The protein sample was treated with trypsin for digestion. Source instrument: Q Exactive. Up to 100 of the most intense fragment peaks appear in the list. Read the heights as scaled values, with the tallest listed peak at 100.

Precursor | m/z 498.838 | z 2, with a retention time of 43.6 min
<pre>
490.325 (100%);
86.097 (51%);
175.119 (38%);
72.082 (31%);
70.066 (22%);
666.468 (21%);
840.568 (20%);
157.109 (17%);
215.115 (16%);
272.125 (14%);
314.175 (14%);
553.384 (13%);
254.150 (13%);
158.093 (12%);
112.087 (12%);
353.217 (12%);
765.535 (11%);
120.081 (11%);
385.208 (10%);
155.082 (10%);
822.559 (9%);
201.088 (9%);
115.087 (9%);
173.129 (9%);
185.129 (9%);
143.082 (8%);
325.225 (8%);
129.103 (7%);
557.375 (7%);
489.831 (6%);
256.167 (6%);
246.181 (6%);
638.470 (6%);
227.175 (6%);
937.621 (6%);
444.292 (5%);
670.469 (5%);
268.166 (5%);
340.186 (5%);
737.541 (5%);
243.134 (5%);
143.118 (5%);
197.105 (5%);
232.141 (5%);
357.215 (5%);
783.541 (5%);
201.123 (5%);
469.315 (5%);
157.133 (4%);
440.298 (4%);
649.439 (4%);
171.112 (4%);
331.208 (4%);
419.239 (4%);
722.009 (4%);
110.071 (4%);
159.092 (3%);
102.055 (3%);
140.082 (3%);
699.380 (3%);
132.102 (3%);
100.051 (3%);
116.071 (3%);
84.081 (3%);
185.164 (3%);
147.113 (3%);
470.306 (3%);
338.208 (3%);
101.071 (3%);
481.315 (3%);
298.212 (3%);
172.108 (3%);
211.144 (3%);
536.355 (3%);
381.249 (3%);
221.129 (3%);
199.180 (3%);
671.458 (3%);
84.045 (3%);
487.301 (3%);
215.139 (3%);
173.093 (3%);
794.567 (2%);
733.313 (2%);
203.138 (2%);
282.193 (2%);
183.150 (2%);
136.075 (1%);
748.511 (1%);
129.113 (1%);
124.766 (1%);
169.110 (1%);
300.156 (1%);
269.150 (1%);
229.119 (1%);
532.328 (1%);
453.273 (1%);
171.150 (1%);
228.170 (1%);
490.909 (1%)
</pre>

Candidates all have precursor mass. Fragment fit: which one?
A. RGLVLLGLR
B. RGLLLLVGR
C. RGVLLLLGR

Candidate B. Matches among the b and y ions: 5 for A, 13 for B and 6 for C.

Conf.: almost certain
Peak identities: imm(V) = 72.082 | imm(L/I) = 86.097 | imm(R-NH3) = 112.087 | a1 = 129.113 | internal GL-CO = 143.118 | y1-H2O = 157.109 | y1-NH3 = 158.093 | internal GL = 171.112 | y1 = 175.119 | b2-NH3 = 197.105 | internal LL-CO = 199.180 | y2-NH3 = 215.115 | internal LL = 227.175 | y2 = 232.141 | b6-NH3(2+) = 325.225 | y3 = 331.208 | b4 = 440.298 | y4 = 444.292 | precursor-H2O(2+) = 489.831 | precursor-NH3(2+) = 490.325 | b5-NH3 = 536.355 | b5 = 553.384 | y5 = 557.375 | a6 = 638.470 | b6-NH3 = 649.439 | b6 = 666.468 | y6 = 670.469 | a7 = 737.541 | b7-NH3 = 748.511 | b7 = 765.535 | y7 = 783.541 | a8 = 794.567 | b8 = 822.559 | y8 = 840.568